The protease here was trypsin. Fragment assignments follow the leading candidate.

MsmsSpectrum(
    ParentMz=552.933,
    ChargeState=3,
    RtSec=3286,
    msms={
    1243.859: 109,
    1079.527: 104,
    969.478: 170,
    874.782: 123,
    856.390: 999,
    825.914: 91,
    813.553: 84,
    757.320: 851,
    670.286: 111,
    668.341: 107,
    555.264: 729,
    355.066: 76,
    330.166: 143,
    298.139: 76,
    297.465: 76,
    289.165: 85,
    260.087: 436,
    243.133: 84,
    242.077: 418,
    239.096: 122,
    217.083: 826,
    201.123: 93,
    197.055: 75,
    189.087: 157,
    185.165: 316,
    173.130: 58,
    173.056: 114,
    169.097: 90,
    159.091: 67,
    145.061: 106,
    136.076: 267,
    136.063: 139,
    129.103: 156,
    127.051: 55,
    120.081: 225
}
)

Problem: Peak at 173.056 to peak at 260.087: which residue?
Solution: Observed 87.031, residue mass 87.032, matched to serine (S).

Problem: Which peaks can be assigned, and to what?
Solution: 856.390 = y7 | 757.320 = y6 | 217.083 = SE internal | 555.264 = y4 | 260.087 = b3 | 242.077 = b3-H2O | 969.478 = y8 | 189.087 = SE-CO internal | 330.166 = SEI internal | 173.056 = b2 | 670.286 = y5 | 145.061 = a2 | 201.123 = SL internal | 289.165 = y2 | 243.133 = EI internal | 173.130 = SL-CO internal

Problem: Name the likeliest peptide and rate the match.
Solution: DGSLVSEIVSDHENR (prob. 99%)

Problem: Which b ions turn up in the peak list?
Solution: b2 and b3.

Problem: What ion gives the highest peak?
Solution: m/z 856.390 represents y7, namely the last 7 residues (VSDHENR), charge 1+.